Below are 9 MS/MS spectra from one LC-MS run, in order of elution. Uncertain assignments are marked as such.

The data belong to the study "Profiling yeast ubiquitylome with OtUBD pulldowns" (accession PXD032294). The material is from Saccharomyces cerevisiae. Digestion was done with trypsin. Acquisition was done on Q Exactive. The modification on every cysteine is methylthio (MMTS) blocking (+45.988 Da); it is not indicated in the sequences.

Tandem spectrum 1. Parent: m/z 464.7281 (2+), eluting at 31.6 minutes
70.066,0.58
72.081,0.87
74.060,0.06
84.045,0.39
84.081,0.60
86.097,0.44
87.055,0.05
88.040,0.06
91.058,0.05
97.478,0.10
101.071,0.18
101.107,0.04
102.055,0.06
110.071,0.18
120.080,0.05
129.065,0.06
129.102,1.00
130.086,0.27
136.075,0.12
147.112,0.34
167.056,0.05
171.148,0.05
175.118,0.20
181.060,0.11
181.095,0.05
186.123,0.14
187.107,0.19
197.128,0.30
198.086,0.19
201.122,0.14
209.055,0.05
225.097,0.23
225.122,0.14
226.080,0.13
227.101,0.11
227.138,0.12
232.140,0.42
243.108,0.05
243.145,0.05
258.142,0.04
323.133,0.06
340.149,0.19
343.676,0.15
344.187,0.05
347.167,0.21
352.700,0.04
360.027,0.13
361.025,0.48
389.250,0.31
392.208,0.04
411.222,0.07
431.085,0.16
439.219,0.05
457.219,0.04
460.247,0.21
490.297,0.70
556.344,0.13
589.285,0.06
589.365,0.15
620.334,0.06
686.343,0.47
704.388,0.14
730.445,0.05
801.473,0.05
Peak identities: 175.118 = y1 +R, 232.140 = y2 +G, 347.167 = y3 +N(deam), 460.247 = y4 +L, 589.285 = y5 +E, 686.343 = y6 +P, 343.676 = y6^2+, 243.108 = b2 +QN, 225.097 = b2-H2O, 226.080 = b2-NH3, 323.133 = b3-NH3, 101.071 = a1, 70.066 = imm(P), 84.045 = imm(E-H2O), 86.097 = imm(L/I), 87.055 = imm(N), 102.055 = imm(E)
Putative peptide: QNPELN(deam)GR, probability 0.99
Elemental formula: C37H61N13O15
Theoretical neutral mass: 927.4410 Da
Share of listed intensity explained: 32%
Bonds covered: 6 of 7

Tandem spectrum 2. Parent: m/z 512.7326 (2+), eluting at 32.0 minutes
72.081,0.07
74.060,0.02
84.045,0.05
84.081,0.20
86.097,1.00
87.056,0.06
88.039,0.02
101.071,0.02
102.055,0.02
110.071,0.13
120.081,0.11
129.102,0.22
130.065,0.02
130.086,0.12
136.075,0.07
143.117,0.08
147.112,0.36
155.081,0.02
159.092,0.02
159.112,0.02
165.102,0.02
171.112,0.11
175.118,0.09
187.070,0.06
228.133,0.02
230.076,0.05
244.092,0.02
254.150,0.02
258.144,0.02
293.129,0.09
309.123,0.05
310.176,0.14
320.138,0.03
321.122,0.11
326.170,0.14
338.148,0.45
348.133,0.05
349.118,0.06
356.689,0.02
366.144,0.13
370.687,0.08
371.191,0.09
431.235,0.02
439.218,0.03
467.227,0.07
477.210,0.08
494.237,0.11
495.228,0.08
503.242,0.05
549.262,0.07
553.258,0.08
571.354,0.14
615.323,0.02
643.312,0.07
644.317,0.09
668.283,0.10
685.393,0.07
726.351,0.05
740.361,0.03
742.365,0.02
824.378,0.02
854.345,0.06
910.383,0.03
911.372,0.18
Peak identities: 147.112 = y1 +K, 439.218 = y3 +YE, 553.258 = y4 +N, 668.283 = y5 +N(deam), 854.345 = y7 +GE, 911.372 = y8 +G, 171.112 = b2 +LG, 228.133 = b3 +G, 129.102 = y1-H2O, 130.086 = y1-NH3, 258.144 = y2-H2O, 143.117 = a2, 244.092 = internal GGE, 84.045 = imm(E-H2O), 84.081 = imm(K-NH3), 86.097 = imm(L/I), 87.056 = imm(N), 102.055 = imm(E), 136.075 = imm(Y)
Putative peptide: LGGEN(deam)NYEK, probability 0.95
Elemental formula: C43H65N11O18
Theoretical neutral mass: 1023.4509 Da
Share of listed intensity explained: 47%
Bonds covered: 7 of 8

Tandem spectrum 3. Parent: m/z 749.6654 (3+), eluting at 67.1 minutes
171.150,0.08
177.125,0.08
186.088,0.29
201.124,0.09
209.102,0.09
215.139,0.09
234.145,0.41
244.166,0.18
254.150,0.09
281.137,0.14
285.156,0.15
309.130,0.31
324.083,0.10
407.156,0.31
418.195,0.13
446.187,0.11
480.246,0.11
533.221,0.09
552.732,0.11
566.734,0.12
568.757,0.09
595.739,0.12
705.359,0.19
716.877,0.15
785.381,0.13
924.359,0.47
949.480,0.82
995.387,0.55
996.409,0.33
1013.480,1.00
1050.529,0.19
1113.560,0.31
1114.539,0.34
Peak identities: 234.145 = y2 +SK, 785.381 = y6, 1013.480 = y8 +PM, 1114.539 = y9 +T, 309.130 = b4, 446.187 = b5 +H, 533.221 = b6 +S, 924.359 = b9 +FED, 995.387 = b10 +A, 566.734 = b11^2+ +H, 480.246 = y4-CH4SO, 949.480 = y8-CH4SO, 1050.529 = y9-CH4SO, 281.137 = a4, 418.195 = a5, 209.102 = internal AH
Putative peptide: GGGHHSFEDAHTPMLQM(ox)YSK selected as M+1, probability 0.80; GGGHHSFEDAHTPM(ox)LQMYSK selected as M+1, probability 0.05
Localization is not certain.

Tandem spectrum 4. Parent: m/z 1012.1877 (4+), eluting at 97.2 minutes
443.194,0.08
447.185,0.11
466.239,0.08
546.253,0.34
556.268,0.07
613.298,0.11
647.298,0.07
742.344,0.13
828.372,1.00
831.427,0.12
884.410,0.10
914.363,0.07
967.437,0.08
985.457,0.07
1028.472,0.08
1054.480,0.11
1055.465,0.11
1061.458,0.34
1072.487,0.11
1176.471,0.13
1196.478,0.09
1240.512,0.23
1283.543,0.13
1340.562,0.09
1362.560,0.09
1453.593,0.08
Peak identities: 613.298 = y5, 742.344 = y6 +E, 1061.458 = y9 +GFD, 1176.471 = y10 +N(deam), 447.185 = y11^3+ +Y, 1453.593 = y12 +N, 1196.478 = y21^2+, 1283.543 = y23^2+ +SS, 1362.560 = y25^2+ +SA, 556.268 = b5, 884.410 = b8 +NDV, 985.457 = b9 +T, 1072.487 = b10 +S, 967.437 = b9-H2O, 1054.480 = b10-H2O, 1055.465 = b10-NH3
Putative peptide: LNDNVNDVTSYSSASSSTENAADLHNYN(deam)GFDEHTEAR, probability 0.85
Elemental formula: C166H245N49O70
Theoretical neutral mass: 4044.7118 Da
Share of listed intensity explained: 46%
Bonds covered: 13 of 36

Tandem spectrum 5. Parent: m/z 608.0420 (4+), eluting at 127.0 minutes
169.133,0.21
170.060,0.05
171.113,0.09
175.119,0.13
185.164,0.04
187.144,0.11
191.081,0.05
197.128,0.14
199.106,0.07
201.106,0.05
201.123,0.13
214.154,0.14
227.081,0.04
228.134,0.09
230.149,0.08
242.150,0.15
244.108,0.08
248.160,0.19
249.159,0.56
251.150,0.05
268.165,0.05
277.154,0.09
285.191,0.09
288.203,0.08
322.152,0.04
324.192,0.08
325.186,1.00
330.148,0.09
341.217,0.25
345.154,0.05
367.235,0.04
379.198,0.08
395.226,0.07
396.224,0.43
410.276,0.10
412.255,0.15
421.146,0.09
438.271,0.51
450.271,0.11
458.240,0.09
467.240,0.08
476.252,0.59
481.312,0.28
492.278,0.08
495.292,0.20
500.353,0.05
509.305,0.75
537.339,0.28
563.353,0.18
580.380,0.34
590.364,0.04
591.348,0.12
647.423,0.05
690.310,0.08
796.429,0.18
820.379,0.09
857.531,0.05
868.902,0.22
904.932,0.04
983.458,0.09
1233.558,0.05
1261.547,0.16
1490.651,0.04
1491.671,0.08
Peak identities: 248.160 = y2 +TK, 379.198 = y3 +M, 476.252 = y4 +P, 820.379 = y14^2+, 868.902 = y15^2+ +P, 983.458 = y18^2+ +GTA, 277.154 = b2 +LY, 230.149 = y2-H2O, 458.240 = y4-H2O, 249.159 = a2, 330.148 = internal PMT, 345.154 = internal WGT
Putative peptide: LYWGTAPTGRPHCGYFVPMTK selected as M+1, probability 0.90
Elemental formula: C112H162N28O27S3
Theoretical neutral mass: 2427.1326 Da
Share of listed intensity explained: 22%
Bonds covered: 7 of 20

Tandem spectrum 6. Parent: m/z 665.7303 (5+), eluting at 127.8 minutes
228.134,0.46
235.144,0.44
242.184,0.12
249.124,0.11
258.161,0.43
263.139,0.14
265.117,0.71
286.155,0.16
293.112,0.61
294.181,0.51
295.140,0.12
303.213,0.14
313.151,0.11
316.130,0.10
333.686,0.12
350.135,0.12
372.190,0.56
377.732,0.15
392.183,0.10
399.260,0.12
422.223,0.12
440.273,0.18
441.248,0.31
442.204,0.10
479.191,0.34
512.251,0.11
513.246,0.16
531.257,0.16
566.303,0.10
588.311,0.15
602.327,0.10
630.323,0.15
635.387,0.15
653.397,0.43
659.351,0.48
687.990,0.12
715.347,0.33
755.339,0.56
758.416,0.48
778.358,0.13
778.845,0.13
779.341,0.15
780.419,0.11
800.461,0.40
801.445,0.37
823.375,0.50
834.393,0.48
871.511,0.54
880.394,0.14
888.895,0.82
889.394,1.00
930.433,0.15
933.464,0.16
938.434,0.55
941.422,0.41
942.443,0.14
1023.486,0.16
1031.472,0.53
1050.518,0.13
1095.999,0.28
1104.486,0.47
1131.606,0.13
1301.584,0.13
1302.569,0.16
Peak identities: 303.213 = y2 +RK, 440.273 = y3 +H, 333.686 = y5^2+ +PE, 780.419 = y6 +N, 1023.486 = y8 +EN, 512.251 = y8^2+, 1301.584 = y10 +YD, 715.347 = y11^2+ +K, 823.375 = y13^2+ +TD, 888.895 = y14^2+ +M, 938.434 = y15^2+ +V, 1031.472 = y16^2+ +W, 687.990 = y16^3+, 1095.999 = y17^2+ +E, 653.397 = b7, 800.461 = b8 +F, 871.511 = b9 +A, 880.394 = y14-NH3^2+, 635.387 = b7-H2O, 313.151 = internal PGGT, 392.183 = internal VYE, 479.191 = internal YEW, 531.257 = internal PGGTFA, 889.394 = y14^2+ isotope
Putative peptide: VLKPGGTFAVYEWVMTDKYDENNPEHRK selected as M+1, probability 0.99
Elemental formula: C150H223N39O45S
Theoretical neutral mass: 3322.6081 Da
Share of listed intensity explained: 41%
Bonds covered: 15 of 27

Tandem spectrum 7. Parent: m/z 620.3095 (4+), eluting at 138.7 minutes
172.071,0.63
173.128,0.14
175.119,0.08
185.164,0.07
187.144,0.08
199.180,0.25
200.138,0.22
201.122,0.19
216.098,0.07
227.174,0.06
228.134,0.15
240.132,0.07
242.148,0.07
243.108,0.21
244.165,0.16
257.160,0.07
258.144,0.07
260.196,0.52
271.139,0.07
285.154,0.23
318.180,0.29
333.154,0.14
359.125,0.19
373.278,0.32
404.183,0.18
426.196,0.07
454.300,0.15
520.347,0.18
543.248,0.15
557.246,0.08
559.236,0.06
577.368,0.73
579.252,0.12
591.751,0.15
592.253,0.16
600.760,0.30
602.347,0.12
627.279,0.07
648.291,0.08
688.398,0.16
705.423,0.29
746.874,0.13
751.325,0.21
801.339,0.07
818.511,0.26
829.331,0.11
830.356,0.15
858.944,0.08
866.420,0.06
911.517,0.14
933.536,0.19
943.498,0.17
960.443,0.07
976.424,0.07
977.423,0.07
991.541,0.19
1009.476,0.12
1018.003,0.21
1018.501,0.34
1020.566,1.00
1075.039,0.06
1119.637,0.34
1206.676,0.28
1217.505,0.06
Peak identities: 260.196 = y2 +IK, 373.278 = y3 +I, 187.144 = y3^2+, 520.347 = y4 +F, 577.368 = y5 +G, 705.423 = y6 +Q, 818.511 = y7 +L, 933.536 = y8 +D, 1020.566 = y9 +S, 1119.637 = y10 +V, 1206.676 = y11 +S, 943.498 = y17^2+, 1018.003 = y18^2+ +C, 216.098 = b3 +SAG, 830.356 = b16^2+, 688.398 = y6-NH3, 1009.476 = y18-NH3^2+, 426.196 = b5-NH3, 559.236 = b11-NH3^2+, 627.279 = b12-H2O^2+, 172.071 = internal GN, 199.180 = internal II-CO, 200.138 = internal NL-CO, 227.174 = internal II, 228.134 = internal NL, 240.132 = internal KE-H2O, 242.148 = internal LQ, 243.108 = internal AGN, 258.144 = internal KE, 285.154 = internal GNL, 318.180 = internal GFI, 333.154 = internal QGF, 1018.501 = y18^2+ isotope
Putative peptide: SAGNLCGIKEDHSVSDLQGFIIK selected as M+1, probability 0.99
Elemental formula: C106H173N29O35S2
Theoretical neutral mass: 2476.2090 Da
Share of listed intensity explained: 68%
Bonds covered: 13 of 22

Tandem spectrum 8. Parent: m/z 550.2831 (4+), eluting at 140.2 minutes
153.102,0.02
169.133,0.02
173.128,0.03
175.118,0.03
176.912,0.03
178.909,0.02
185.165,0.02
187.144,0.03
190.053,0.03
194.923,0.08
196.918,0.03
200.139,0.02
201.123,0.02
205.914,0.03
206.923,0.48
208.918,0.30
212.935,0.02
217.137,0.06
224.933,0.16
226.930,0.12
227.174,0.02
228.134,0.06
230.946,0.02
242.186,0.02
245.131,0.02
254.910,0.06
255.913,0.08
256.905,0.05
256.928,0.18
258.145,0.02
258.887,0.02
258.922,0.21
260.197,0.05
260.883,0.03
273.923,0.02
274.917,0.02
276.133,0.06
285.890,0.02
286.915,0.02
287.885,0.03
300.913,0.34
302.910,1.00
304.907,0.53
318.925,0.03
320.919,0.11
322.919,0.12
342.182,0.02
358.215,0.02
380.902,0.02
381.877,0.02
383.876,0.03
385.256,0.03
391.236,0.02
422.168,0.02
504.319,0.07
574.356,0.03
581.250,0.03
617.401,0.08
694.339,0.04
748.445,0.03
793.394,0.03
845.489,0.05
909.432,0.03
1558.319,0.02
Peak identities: 260.197 = y2 +IK, 391.236 = y3 +M, 504.319 = y4 +L, 617.401 = y5 +I, 748.445 = y6 +M, 845.489 = y7 +P, 793.394 = b7, 242.186 = y2-H2O, 694.339 = y12-NH3^2+
Putative peptide: DKNHALNLEDDSPMILMIK selected as M+1, probability 0.90
Elemental formula: C94H157N25O31S2
Theoretical neutral mass: 2196.0919 Da
Share of listed intensity explained: 7%
Bonds covered: 7 of 18

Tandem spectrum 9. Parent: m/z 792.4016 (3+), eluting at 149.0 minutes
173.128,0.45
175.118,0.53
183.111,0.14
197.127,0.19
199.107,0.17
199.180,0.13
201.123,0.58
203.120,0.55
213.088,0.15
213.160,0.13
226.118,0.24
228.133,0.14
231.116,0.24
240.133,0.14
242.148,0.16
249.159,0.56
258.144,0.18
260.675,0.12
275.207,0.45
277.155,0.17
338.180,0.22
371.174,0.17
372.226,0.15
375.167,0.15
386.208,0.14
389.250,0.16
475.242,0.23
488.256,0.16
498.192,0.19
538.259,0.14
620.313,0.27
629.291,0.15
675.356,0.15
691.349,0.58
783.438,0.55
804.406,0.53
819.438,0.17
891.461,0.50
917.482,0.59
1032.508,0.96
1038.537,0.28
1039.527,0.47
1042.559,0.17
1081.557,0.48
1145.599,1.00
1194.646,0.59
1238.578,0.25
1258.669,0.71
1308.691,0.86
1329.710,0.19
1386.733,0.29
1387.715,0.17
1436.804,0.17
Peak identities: 175.118 = y1 +R, 338.180 = y2 +Y, 475.242 = y3 +H, 675.356 = y5 +TV, 804.406 = y6 +E, 917.482 = y7 +L, 1032.508 = y8 +D, 1145.599 = y9 +I, 1258.669 = y10 +I, 1329.710 = y11 +A, 1386.733 = y12 +G, 231.116 = b2 +VM, 375.167 = b4 +GS, 488.256 = b5 +L, 203.120 = a2, 240.133 = internal GSL-H2O, 242.148 = internal GAI, 258.144 = internal GSL
Putative peptide: VMGSLIGDGSAGAIIDLETVHYR selected as M+1, probability 0.90
Elemental formula: C103H168N28O34S
Theoretical neutral mass: 2373.1998 Da
Share of listed intensity explained: 41%
Bonds covered: 14 of 22